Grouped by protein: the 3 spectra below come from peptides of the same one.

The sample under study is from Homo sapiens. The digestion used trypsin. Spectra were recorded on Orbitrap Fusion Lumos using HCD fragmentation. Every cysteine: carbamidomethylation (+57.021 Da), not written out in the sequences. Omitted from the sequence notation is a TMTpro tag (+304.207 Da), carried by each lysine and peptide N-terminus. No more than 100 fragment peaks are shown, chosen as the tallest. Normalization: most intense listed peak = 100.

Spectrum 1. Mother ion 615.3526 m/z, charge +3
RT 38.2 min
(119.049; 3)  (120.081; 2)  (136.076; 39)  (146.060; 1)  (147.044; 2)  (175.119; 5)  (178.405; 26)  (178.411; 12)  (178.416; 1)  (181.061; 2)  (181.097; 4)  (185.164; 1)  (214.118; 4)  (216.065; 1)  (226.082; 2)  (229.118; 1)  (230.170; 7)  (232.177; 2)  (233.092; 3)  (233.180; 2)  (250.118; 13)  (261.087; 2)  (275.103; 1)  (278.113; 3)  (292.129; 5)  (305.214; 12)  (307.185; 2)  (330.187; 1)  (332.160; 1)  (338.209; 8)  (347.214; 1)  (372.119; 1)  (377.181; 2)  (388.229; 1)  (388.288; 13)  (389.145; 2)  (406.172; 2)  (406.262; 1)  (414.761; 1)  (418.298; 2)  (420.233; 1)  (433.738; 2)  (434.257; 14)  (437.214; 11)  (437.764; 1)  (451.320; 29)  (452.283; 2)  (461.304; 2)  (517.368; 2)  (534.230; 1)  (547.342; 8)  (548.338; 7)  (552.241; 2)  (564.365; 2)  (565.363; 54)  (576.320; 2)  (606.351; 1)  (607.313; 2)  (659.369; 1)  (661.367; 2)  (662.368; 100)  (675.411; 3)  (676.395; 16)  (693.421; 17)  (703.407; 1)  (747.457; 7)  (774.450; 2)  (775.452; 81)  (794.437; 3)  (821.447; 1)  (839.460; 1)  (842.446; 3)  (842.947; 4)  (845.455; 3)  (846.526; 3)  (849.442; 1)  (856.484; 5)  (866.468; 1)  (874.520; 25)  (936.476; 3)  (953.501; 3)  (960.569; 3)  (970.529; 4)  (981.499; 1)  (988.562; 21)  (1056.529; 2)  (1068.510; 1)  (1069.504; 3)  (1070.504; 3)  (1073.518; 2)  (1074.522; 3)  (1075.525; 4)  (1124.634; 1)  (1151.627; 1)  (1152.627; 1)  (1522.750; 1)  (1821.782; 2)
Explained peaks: 662.37 is b3, 775.45 is b4, 565.36 is y2, 136.08 is Y immonium, 451.32 is y1, 874.52 is b5, 988.56 is b6, 693.42 is y3, 676.40 is y3-NH3, 434.26 is b1, 250.12 is int NY-CO, 305.21 is tag ion, 547.34 is b2, 747.46 is a4, 548.34 is y2-NH3, 856.48 is y4, 292.13 is int YQ, 214.12 is int VN, 970.53 is y5, 846.53 is a5, 953.50 is y5-NH3, 675.41 is y3-H2O, 278.11 is int NY, 960.57 is a6, 406.17 is int NYQ, 377.18 is int VNY, 1152.63 is b7 13C, 347.21 is y3^2, 1151.63 is b7, 229.12 is int LD, 406.26 is a1, 420.23 is y4-NH3^2, 839.46 is y4-NH3
Assignment: ELDLVNYQNK (confident, 99%)

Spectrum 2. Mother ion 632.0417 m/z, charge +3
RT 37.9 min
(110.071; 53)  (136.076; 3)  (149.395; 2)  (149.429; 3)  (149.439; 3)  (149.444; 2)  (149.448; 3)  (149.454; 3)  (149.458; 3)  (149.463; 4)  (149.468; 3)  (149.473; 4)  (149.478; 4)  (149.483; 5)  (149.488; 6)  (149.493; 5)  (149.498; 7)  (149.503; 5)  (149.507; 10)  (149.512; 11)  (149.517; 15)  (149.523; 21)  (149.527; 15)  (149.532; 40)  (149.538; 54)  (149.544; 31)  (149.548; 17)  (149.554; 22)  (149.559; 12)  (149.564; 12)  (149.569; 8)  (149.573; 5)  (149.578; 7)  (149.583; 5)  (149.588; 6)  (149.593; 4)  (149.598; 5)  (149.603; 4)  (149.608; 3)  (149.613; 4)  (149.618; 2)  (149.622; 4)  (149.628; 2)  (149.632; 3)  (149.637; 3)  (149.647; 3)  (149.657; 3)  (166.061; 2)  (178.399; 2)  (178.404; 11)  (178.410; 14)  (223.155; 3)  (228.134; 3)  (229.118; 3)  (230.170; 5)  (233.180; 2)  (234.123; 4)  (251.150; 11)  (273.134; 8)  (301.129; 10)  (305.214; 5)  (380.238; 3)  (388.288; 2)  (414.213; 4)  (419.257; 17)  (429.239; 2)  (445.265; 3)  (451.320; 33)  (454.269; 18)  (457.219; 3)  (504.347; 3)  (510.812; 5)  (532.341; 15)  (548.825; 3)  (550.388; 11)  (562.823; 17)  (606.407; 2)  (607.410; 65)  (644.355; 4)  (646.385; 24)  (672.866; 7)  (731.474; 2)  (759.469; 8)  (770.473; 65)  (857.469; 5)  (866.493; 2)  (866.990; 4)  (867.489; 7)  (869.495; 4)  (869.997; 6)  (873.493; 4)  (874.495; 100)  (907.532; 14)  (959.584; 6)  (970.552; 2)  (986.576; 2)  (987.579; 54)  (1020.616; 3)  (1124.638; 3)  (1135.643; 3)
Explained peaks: 874.50 is b5, 770.47 is y4, 607.41 is y3, 987.58 is b6, 110.07 is H immonium, 451.32 is y1, 646.39 is b3, 454.27 is y5^2, 562.82 is b7^2, 419.26 is b1, 532.34 is b2, 907.53 is y5, 251.15 is int IH, 550.39 is y2, 301.13 is int HY, 759.47 is b4, 273.13 is int HY-CO, 672.87 is b9^2, 959.58 is a6, 857.47 is b5-NH3, 305.21 is tag ion, 510.81 is y6^2, 414.21 is int IHY, 644.36 is b8^2, 1124.64 is b7, 504.35 is a2, 136.08 is Y immonium, 223.16 is int IH-CO, 1135.64 is y7, 228.13 is int IN, 457.22 is int HYGV, 1020.62 is y6, 229.12 is int ID, 970.55 is b6-NH3, 731.47 is a4
Assignment: NINIDIHYGVK (confident, 99%)

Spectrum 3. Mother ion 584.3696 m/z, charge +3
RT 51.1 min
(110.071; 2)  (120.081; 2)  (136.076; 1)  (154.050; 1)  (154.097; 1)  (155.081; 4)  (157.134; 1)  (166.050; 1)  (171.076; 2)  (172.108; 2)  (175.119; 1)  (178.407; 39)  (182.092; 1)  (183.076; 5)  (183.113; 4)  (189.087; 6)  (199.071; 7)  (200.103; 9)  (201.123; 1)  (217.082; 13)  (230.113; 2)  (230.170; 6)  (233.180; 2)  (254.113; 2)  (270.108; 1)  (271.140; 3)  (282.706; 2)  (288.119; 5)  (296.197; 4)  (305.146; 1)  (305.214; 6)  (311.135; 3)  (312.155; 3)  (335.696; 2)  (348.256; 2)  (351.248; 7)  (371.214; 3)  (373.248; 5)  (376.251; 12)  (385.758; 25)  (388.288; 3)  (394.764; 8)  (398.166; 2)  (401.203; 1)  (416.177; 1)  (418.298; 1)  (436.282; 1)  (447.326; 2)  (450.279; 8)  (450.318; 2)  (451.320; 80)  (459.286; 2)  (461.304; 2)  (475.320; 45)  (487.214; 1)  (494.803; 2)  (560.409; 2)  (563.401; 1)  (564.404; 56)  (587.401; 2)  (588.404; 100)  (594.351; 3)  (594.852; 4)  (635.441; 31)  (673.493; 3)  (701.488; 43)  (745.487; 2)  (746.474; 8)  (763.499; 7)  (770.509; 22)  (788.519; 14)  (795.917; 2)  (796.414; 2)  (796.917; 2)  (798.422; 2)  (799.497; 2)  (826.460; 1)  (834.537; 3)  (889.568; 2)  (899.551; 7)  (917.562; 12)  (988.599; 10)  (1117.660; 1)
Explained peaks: 588.40 is b3, 451.32 is y1, 564.40 is y2, 475.32 is b2, 701.49 is b4, 635.44 is y3, 770.51 is b5-H2O, 788.52 is b5, 217.08 is int SE, 917.56 is b6, 376.25 is b1, 988.60 is b7, 200.10 is int AQ, 746.47 is y4-NH3, 199.07 is int SE-H2O, 899.55 is b6-H2O, 763.50 is y4, 189.09 is int SE-CO, 305.21 is tag ion, 288.12 is int SEA, 183.11 is int IS-H2O, 834.54 is y5, 673.49 is a4, 271.14 is int AQA, 560.41 is a3, 447.33 is a2, 459.29 is y10^3, 282.71 is y2^2, 348.26 is a1, 745.49 is y4-H2O, 172.11 is int AQ-CO, 889.57 is a6, 416.18 is int SEAQ, 201.12 is int IS, 270.11 is int SEA-H2O, 401.20 is int ISEA
Assignment: AVLISEAQAIK (confident, 99%)

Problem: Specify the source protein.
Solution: Cytoplasmic dynein 1 heavy chain 1 (DYNC1H1, Q14204).